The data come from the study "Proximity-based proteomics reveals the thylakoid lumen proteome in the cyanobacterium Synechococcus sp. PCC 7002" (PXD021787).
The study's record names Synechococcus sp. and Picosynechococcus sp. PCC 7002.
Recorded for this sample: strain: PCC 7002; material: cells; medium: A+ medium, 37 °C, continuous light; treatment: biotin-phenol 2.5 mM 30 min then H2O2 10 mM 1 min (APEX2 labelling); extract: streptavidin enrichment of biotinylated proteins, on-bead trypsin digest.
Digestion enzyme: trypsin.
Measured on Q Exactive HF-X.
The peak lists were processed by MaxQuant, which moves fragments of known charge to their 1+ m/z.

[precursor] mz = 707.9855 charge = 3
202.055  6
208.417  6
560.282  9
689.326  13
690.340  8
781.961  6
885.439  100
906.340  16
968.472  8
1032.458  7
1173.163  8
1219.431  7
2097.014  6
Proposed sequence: M(ox)DESIDQALAM(ox)PVEEQQR
Confidence: probable, 90%
Alternatives: none
PTMs: oxidation on M1 and oxidation on M11; Monoisotopic mass: 2120.9354 Da; Bonds covered: 5 of 17; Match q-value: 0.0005; Measured neutral mass: 2120.935 Da
Fragment assignments: 560.282 -> y(4)+; 689.326 -> y(5)+; 885.439 -> y(7)+; 906.340 -> b(8)+; 968.472 -> y(8)-CH4SO+; 1032.458 -> y(8)+